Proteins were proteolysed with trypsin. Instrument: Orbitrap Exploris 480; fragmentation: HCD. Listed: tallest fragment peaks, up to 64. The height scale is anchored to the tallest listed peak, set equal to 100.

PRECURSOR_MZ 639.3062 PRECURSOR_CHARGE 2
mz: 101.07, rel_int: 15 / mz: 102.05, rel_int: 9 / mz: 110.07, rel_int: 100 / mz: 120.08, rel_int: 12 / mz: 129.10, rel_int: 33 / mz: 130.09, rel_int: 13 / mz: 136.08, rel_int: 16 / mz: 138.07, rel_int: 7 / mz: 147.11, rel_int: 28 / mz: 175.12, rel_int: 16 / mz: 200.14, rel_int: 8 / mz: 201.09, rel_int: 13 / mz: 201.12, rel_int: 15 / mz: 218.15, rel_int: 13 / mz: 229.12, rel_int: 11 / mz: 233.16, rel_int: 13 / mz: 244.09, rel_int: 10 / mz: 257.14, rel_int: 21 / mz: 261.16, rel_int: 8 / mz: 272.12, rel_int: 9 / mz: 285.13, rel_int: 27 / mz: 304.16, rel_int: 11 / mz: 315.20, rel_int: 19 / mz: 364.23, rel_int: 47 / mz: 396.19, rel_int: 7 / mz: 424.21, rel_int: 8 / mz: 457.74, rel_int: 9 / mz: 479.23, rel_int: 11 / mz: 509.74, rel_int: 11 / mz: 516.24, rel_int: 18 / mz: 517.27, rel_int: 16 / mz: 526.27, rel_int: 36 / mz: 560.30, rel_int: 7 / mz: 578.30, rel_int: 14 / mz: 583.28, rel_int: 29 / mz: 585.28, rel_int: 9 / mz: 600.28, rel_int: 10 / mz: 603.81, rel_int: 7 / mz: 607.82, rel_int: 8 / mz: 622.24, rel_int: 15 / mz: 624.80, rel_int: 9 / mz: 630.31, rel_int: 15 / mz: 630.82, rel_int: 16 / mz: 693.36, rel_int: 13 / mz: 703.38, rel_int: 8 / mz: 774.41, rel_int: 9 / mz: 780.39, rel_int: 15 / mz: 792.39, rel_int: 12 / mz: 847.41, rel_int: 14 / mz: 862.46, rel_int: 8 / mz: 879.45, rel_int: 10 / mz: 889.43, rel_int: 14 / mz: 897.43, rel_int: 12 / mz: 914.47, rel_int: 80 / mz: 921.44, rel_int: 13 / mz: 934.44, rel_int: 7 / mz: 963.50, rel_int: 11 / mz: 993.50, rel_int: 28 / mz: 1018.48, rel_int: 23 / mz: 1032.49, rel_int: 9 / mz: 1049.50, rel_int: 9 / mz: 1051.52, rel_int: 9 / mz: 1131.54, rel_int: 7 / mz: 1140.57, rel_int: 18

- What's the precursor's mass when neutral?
  M = (m/z − 1.00728) × 2 = 1276.598 Da.

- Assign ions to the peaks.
  147.11 = y1+; 218.15 = y2+; 479.23 = y4+; 578.30 = y5+; 792.39 = y7+; 921.44 = y8+; 1049.50 = y9+; 229.12 = b2+; 129.10 = y1-H2O+; 130.09 = y1-NH3+; 200.14 = y2-H2O+; 516.24 = y9-H2O++; 201.12 = a2+; 101.07 = imm(Q); 102.05 = imm(E)

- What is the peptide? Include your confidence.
  VEQEDVVNM(ox)AK - very strong
Probable second peptide in the scan: HFNVSPSQYAK, 2+, precursor 639.32. Ions: 285.13 = b2+; 585.28 = b5+; 693.36 = y6+; 780.39 = y7+; 897.43 = b8+; 993.50 = y9+; 1140.57 = y10+